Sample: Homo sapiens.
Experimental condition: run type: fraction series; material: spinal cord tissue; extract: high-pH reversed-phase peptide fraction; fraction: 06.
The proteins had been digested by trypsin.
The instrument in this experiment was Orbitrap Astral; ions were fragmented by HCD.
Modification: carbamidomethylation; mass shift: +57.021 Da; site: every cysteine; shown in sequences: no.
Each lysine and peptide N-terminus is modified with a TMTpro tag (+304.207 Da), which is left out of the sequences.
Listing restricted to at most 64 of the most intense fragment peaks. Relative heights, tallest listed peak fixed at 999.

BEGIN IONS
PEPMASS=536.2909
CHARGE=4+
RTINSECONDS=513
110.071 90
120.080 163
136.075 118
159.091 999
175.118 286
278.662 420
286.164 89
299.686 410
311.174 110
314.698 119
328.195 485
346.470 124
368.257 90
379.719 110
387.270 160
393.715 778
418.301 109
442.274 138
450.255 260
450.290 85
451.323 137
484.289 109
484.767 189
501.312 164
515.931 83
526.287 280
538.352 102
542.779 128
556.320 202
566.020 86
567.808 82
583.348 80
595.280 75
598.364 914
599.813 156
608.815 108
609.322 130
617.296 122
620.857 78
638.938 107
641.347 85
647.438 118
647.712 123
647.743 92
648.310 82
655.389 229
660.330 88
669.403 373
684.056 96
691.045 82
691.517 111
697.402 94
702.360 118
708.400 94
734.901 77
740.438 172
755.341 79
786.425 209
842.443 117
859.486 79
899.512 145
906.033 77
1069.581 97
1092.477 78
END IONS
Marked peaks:
m/z 175.12: y1 +R
m/z 387.27: y3 +VL
m/z 501.31: y4 +N
m/z 598.36: y5 +P
m/z 299.69: y5²⁺
m/z 669.40: y6 +A
m/z 740.44: y7 +A
m/z 442.27: b1 +H
m/z 556.32: b2 +N
m/z 278.66: b2²⁺
m/z 655.39: b3 +V
m/z 328.20: b3²⁺
m/z 786.43: b4 +M
m/z 393.72: b4²⁺
m/z 899.51: b5 +I
m/z 450.26: b5²⁺
m/z 608.82: b8²⁺ +STE
m/z 484.29: y4-NH3
m/z 484.77: b6-H2O²⁺
m/z 1069.58: b7-H2O
m/z 599.81: b8-H2O²⁺
m/z 110.07: Imm-H
m/z 159.09: Imm-W
m/z 609.32: b8²⁺ 13C
Candidates, best first:
1. HNVMISTEWAAPNVLR 99%
Elemental formula: C89[13C]7H153N25[15N]2O26S; Cleavages seen: 12 of 15; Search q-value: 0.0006; Organism: Homo sapiens; Precursor neutral mass: 2141.134 Da; Order taken from the database: S6-E8, V14-L15